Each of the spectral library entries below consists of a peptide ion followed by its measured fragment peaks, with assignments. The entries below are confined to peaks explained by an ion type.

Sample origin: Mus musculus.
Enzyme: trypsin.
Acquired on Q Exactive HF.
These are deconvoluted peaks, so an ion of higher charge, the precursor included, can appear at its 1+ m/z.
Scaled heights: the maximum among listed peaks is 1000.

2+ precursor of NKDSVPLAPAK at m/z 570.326
-----
Mz 147.113 Int 429 <y1>
Mz 169.097 Int 41 <int AP>
Mz 218.150 Int 91 <y2>
Mz 226.118 Int 230 <b2-NH3>
Mz 243.145 Int 162 <b2>
Mz 315.203 Int 1000 <y3>
Mz 341.147 Int 68 <b3-NH3>
Mz 358.172 Int 68 <b3>
Mz 386.238 Int 56 <y4>
Mz 561.814 Int 189 <precursor-NH3++>
Mz 596.375 Int 836 <y6>
Mz 782.476 Int 251 <y8>
Mz 825.439 Int 76 <b8>
Mz 897.504 Int 909 <y9>
Mz 1025.603 Int 209 <y10>
-----
Estimated confidence: 99%

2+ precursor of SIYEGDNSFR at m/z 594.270
-----
Mz 158.092 Int 14 <y1-NH3>
Mz 173.129 Int 797 <a2>
Mz 175.119 Int 101 <y1>
Mz 201.123 Int 193 <b2>
Mz 265.118 Int 180 <int YE-CO>
Mz 293.113 Int 148 <int YE>
Mz 322.188 Int 35 <y2>
Mz 364.187 Int 48 <b3>
Mz 409.222 Int 16 <y3>
Mz 494.212 Int 54 <y8++>
Mz 523.263 Int 252 <y4>
Mz 621.261 Int 15 <y5-NH3>
Mz 638.290 Int 41 <y5>
Mz 677.300 Int 10 <y6-H2O>
Mz 695.311 Int 805 <y6>
Mz 806.340 Int 63 <y7-H2O>
Mz 824.353 Int 549 <y7>
Mz 970.399 Int 26 <y8-NH3>
Mz 987.417 Int 1000 <y8>
-----
Estimated confidence: 99%

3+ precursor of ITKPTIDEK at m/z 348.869
-----
Mz 147.113 Int 181 <y1>
Mz 187.145 Int 37 <a2>
Mz 197.129 Int 14 <b2-H2O>
Mz 215.139 Int 34 <b2>
Mz 258.145 Int 188 <y2-H2O>
Mz 276.156 Int 193 <y2>
Mz 351.688 Int 50 <y6++>
Mz 391.183 Int 122 <y3>
Mz 427.220 Int 284 <int PTID>
Mz 466.260 Int 17 <y8++>
Mz 504.272 Int 60 <y4>
Mz 556.262 Int 78 <int PTIDE>
Mz 605.316 Int 81 <y5>
Mz 684.359 Int 81 <y6-H2O>
Mz 702.368 Int 1000 <y6>
-----
Estimated confidence: 99%